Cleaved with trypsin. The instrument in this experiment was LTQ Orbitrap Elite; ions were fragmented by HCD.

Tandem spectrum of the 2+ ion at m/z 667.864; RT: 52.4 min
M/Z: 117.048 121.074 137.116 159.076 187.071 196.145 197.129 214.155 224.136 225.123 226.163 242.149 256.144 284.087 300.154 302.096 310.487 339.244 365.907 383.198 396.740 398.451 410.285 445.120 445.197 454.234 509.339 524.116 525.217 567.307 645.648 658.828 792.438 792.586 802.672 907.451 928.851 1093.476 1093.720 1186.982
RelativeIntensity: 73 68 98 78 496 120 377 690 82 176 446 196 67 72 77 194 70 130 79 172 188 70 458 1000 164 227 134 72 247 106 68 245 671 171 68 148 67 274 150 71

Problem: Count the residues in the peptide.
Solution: The peptide has 12 residues.

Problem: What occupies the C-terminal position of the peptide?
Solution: Lysine (K).

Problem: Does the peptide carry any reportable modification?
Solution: Yes, the peptide carries a heavy SILAC label on K12.

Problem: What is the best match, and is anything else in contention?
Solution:
1. QLGEDPWVAIAK[Label:13C(6)15N(2)] 0.99

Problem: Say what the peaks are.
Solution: 137.116 [y1-H2O], 214.155 [a2], 224.136 [b2-H2O], 225.123 [b2-NH3], 226.163 [y2], 242.149 [b2], 284.087 [int. GED-H2O], 300.154 [int. LGE], 302.096 [int. GED], 339.244 [y3], 396.740 [y7++], 410.285 [y4], 454.234 [int. PWVA], 509.339 [y5], 525.217 [b5-H2O], 907.451 [b8-H2O]

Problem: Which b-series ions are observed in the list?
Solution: b2.

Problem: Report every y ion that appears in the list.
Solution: y2, y3, y4, y5 and y7.

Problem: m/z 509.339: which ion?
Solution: The identity of the m/z 509.339 peak is y5: the last 5 residues (VAIAK), charge 1+.